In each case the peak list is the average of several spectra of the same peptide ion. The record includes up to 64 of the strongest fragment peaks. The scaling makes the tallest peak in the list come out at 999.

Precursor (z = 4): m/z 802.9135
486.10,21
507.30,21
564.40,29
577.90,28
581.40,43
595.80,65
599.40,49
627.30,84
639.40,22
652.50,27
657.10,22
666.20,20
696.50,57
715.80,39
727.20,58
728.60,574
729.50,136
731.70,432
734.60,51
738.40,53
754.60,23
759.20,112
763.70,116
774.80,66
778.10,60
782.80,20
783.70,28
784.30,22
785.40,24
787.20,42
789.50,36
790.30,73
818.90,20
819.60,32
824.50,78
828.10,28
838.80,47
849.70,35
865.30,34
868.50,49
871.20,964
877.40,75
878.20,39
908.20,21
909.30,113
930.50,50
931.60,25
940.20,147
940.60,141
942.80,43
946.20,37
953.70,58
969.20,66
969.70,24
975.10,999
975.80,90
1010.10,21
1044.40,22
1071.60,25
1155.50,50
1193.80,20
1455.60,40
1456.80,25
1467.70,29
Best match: ASQPTNPGAPSNHAPQVVPPAPM(ox)HAVAPVQPK
Estimated probability: 99%
Mods: oxidation on M23 | Explained intensity: 41% | Backbone bonds with an ion: 11 of 31
Explained peaks: b6-H2O at 581.40, b6 at 599.40, y18 3+ at 627.30, y6 at 639.40, b7 at 696.50, y14 2+ at 728.60, y7 at 738.40, y22 3+ at 763.70, b9 at 824.50, y26 3+ at 871.20, y27 3+ at 909.30, y18 2+ at 940.20, y19 2+ at 975.80, b21 2+ at 1010.10

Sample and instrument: Sample from Schizosaccharomyces pombe. Peptides were fragmented with CID. Fragments were measured at unit resolution, so match them within 0.5 m/z.